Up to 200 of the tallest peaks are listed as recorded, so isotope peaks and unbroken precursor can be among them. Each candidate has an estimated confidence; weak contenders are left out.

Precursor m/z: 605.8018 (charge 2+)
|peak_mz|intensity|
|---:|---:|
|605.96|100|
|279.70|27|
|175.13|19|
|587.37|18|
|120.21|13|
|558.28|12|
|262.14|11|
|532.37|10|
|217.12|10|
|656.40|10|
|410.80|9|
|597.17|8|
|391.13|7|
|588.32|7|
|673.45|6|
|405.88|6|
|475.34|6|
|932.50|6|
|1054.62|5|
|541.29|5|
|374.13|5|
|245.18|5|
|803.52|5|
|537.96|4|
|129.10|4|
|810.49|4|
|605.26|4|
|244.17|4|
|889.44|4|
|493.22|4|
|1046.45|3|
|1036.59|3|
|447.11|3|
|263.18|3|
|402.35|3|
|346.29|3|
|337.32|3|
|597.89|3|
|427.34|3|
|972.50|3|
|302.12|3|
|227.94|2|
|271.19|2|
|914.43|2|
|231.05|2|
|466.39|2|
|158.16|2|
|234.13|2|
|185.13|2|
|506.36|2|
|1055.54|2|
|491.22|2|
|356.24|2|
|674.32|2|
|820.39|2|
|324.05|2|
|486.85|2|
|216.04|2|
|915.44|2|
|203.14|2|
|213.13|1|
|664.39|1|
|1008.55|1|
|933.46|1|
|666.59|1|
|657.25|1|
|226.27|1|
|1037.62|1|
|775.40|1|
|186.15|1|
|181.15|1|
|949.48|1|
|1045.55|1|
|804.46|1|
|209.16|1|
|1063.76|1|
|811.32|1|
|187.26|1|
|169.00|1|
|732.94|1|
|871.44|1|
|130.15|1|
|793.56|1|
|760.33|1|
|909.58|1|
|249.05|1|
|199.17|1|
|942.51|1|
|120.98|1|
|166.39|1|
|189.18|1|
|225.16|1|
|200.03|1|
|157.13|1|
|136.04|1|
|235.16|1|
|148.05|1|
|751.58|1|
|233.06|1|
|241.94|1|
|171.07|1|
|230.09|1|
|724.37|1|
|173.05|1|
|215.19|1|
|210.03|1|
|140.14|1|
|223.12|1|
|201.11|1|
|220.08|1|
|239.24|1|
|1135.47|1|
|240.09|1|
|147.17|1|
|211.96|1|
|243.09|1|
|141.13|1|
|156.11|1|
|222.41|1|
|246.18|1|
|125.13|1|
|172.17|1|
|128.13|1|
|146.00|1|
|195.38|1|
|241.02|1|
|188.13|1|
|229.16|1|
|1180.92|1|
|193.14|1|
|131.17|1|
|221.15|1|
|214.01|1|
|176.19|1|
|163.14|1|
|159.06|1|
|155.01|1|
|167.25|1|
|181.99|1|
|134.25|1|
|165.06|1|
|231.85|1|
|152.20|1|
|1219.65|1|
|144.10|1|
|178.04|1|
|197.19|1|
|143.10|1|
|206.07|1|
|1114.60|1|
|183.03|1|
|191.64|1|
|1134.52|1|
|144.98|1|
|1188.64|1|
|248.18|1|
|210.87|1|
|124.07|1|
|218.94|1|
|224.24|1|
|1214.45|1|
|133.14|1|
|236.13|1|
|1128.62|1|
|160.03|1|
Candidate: FNEFDNLRR (prob. 0.99)
Modifications: none
Molecular formula: C53H79N17O16
Error: -0.0 ppm
Explained intensity: 34%
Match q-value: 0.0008
Protein match: Proteasome subunit alpha (prcA, A0QZ46)
Location: 68-76
Order taken from the database: N6-R8
Explained peaks: 157.13 = y1-H2O | 158.16 = y1-NH3 | 175.13 = y1 | 234.13 = a2 | 244.17 = b2-H2O | 245.18 = b2-NH3 | 262.14 = b2 | 279.70 = y4^2+ | 337.32 = y5^2+ | 374.13 = b3-NH3 | 391.13 = b3 | 410.80 = y6^2+ | 427.34 = y3-NH3 | 466.39 = y7-H2O^2+ | 475.34 = y7^2+ | 532.37 = y8^2+ | 541.29 = y4-NH3 | 558.28 = y4 | 673.45 = y5 | 674.32 = y5 iso1 | 820.39 = y6 | 932.50 = y7-NH3 | 933.46 = y7-NH3 iso1 | 949.48 = y7 | 1036.59 = b8 | 1037.62 = b8 iso1 | 1045.55 = y8-H2O | 1046.45 = y8-NH3

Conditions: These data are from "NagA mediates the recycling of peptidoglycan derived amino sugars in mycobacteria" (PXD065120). Sampled organism(s): Mycolicibacterium smegmatis. Conditions of this sample: material: whole cells; medium: Middlebrook 7H9; time: mid-exponential phase (OD600 0.8); genotype: wild type. Digested with trypsin. Instrument | Orbitrap Fusion. Low-resolution MS/MS; allow 0.5 m/z on fragment masses.